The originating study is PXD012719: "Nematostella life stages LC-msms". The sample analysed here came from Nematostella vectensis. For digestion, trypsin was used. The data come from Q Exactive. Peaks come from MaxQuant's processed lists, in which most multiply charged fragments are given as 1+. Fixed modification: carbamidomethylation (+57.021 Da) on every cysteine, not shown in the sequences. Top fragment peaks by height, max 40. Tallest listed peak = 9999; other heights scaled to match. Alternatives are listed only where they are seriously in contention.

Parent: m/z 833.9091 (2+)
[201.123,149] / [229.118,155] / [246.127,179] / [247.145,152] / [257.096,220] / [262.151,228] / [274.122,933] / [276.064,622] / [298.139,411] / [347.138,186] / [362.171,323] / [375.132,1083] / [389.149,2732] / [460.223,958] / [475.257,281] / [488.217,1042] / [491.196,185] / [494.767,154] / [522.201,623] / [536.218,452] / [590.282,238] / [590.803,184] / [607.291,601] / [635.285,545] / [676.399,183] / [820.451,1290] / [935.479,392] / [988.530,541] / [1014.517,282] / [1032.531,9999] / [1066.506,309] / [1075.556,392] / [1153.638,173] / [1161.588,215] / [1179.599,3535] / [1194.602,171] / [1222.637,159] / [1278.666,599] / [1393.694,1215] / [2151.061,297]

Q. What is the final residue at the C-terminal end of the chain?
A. Arginine (R)

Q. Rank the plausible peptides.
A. LCDVFPDGSSTLISR
Certainty: very high

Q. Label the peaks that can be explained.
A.
201.123	int IS
246.127	a(2)
247.145	int VF
262.151	y(2)
274.122	b(2)
276.064	int CD
362.171	int DVF
375.132	int CDV
389.149	b(3)
460.223	a(4)
488.217	b(4)
522.201	int CDVF
607.291	a(5)
635.285	b(5)
676.399	y(6)
820.451	y(8)
935.479	y(9)
1014.517	y(10)-H2O
1032.531	y(10)
1161.588	y(11)-H2O
1179.599	y(11)
1278.666	y(12)
1393.694	y(13)

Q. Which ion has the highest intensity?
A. The ion at m/z 1032.531 is y(10), corresponding to the last 10 residues (PDGSSTLISR), charge 1+.

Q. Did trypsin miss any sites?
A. It has none.